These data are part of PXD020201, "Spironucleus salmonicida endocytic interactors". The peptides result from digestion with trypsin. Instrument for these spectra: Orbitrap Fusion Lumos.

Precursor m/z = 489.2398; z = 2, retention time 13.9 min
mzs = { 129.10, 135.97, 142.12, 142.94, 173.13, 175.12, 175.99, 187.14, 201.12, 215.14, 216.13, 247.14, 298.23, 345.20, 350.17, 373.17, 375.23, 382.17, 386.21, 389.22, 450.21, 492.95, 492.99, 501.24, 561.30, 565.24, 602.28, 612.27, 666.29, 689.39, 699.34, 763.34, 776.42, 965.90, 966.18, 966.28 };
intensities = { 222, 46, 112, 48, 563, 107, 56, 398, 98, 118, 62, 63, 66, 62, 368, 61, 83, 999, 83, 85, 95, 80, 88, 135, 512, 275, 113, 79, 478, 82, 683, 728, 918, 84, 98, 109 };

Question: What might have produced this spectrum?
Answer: {"ITPTDM[+15.9949]QR": 0.99}

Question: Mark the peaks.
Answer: {"175.12": "y1", "450.21": "y3", "565.24": "y4", "666.29": "y5", "763.34": "y6", "382.17": "y6^2", "215.14": "b2", "386.21": "y3-CH4SO", "501.24": "y4-CH4SO", "602.28": "y5-CH4SO", "699.34": "y6-CH4SO", "350.17": "y6-CH4SO^2", "373.17": "y6-H2O^2", "187.14": "a2"}

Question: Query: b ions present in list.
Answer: b2.

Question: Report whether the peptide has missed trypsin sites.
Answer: Missed sites: 0.